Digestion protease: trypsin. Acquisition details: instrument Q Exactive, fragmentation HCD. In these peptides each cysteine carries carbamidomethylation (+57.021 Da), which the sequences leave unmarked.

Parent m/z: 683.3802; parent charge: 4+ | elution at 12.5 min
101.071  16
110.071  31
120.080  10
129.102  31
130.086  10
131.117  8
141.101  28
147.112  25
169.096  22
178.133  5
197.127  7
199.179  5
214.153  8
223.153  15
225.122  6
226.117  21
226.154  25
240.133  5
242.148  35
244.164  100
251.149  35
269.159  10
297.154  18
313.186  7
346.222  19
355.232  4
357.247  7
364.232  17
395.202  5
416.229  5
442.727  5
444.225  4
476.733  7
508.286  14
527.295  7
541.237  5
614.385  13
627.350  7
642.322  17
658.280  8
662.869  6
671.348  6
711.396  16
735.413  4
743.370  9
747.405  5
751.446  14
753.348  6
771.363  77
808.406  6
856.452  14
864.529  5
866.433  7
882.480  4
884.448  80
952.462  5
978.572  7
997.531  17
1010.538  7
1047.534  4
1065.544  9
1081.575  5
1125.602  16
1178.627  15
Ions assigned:
- y1, 147.11
- y2, 244.16
- y3, 357.25
- y6, 614.39
- y7, 751.45
- y8, 864.53
- y9, 978.57
- y12++, 627.35
- y13++, 662.87
- y14++, 711.40
- b2, 251.15
- b3, 364.23
- y1-H2O, 129.10
- y1-NH3, 130.09
- y2-H2O, 226.15
- b3-H2O, 346.22
- a2, 223.15
- int PAG, 226.12
- int APA, 240.13
- int APAG, 297.15
- int QLA, 313.19
- int ILQ, 355.23
- int LHGS, 395.20
- int PAGAF, 444.23
- immonium Q, 101.07
- immonium H, 110.07
- immonium F, 120.08
Peptide call: HLICDEILQLAPAGAFNLHGSLLPK picked at isotope +3
Probability correct: 0.90
Formula: C124H199N33O34S | Matched intensity: 49% | Order not shown by the fragments: H1-L2, C4-A11, G14-F16, G20-L22